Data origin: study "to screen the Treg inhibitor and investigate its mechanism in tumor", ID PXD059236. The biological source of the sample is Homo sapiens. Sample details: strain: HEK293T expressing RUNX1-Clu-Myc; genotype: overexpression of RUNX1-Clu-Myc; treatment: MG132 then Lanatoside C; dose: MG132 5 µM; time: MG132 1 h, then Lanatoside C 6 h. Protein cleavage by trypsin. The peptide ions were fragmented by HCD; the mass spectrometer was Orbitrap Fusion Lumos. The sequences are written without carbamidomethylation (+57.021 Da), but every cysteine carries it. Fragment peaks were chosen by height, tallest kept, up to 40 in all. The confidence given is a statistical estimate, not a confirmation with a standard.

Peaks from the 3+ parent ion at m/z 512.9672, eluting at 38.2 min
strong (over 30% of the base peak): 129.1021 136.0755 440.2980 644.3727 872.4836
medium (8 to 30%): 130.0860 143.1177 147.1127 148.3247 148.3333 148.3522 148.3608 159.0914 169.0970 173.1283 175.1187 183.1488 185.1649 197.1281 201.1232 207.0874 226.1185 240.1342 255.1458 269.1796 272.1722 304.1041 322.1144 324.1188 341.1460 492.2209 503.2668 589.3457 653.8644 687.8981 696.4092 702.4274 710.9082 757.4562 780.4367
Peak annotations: y6 644.3727; y7 +L 757.4562; y8 +D 872.4836; b4 440.2980; b5++ +P 269.1796; b7 +QD 780.4367; b12++ 653.8644; b9-NH3++ 503.2668; PQD internal 341.1460
Putative peptide: GRILPQDLERAGLV, 0.90
Modified residues: none
Elemental formula: C67H117N21O20
Calculated mass: 1535.8784 Da
Mass error: +0.9 ppm
Intensity explained: 29%
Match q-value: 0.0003
From protein: Surfeit locus protein 6 (SURF6, O75683)
Location: 348-361
Protein's organism: Homo sapiens
Precursor neutral mass: 1535.880 Da